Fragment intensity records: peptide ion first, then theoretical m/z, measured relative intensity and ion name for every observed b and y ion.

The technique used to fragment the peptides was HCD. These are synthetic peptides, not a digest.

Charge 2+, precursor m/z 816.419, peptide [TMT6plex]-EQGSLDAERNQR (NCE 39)
175.119 = 217 <y1>
303.178 = 101 <y2>
359.213 = 391 <b1>
387.204 = 58 <y6 2+>
417.220 = 217 <y3>
487.271 = 159 <b2>
544.293 = 87 <b3>
573.322 = 159 <y4>
608.312 = 87 <b9 2+>
631.325 = 130 <b4>
637.316 = 217 <y11 2+>
729.363 = 261 <b11 2+>
744.409 = 116 <b5>
773.401 = 666 <y6>
859.436 = 999 <b6>
930.473 = 130 <b7>
1059.516 = 145 <b8>
1145.566 = 29 <y10>
1215.617 = 43 <b9>
1273.624 = 29 <y11>
1457.718 = 87 <b11>

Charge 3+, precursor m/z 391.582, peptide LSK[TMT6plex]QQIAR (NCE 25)
175.119 = 410 <y1>
201.123 = 150 <b2>
244.153 = 70 <y4 2+>
246.156 = 310 <y2>
279.694 = 30 <b3 2+>
308.182 = 30 <y5 2+>
343.724 = 180 <b4 2+>
359.240 = 559 <y3>
407.753 = 90 <b5 2+>
464.295 = 30 <b6 2+>
486.811 = 719 <y6 2+>
487.299 = 919 <y4>
530.327 = 999 <y7 2+>
558.381 = 350 <b3>
615.357 = 270 <y5>
686.440 = 60 <b4>

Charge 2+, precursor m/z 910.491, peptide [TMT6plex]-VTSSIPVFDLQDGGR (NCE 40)
175.119 = 210 <y1>
232.140 = 30 <y2>
289.162 = 999 <y3>
329.239 = 350 <b1>
404.189 = 80 <y4>
430.286 = 160 <b2>
517.318 = 260 <b3>
532.247 = 30 <y5>
604.350 = 609 <b4>
645.331 = 599 <y6>
717.434 = 290 <b5>
760.358 = 40 <y7>
814.487 = 20 <b6>
907.427 = 30 <y8>
913.556 = 40 <b7>
1006.495 = 20 <y9>
1103.548 = 190 <y10>
1175.651 = 30 <b9>
1216.632 = 20 <y11>
1303.664 = 20 <y12>
1390.696 = 30 <y13>
1491.744 = 50 <y14>
1645.864 = 10 <b14>